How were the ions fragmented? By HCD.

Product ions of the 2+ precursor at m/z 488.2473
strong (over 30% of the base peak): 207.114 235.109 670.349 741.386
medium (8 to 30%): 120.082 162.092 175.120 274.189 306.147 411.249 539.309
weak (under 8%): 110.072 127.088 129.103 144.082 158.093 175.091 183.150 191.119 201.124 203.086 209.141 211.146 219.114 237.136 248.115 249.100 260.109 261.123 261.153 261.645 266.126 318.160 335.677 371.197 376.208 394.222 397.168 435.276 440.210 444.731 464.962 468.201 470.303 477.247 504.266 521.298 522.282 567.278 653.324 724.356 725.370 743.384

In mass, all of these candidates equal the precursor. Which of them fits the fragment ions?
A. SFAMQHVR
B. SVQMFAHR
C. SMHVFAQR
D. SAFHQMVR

SFAMQHVR, option A. For the b and y ions, the match counts are 11 for A, 2 for B, 2 for C and 6 for D.

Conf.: confident, 99%
Fragment matches: 110.072 is imm H, 120.082 is imm F, 158.093 is y1-NH3, 175.091 is int. AM-CO, 175.120 is y1, 191.119 is int. FA-CO, 203.086 is int. AM, 207.114 is a2, 209.141 is int. HV-CO, 219.114 is int. FA, 235.109 is b2, 237.136 is int. HV, 260.109 is int. MQ, 261.645 is y4-NH3++, 266.126 is int. QH, 274.189 is y2, 306.147 is b3, 335.677 is y5++, 371.197 is y6++, 394.222 is y3-NH3, 397.168 is int. MQH, 411.249 is y3, 444.731 is y7++, 521.298 is y4-H2O, 522.282 is y4-NH3, 539.309 is y4, 653.324 is y5-NH3, 670.349 is y5, 724.356 is y6-NH3, 741.386 is y6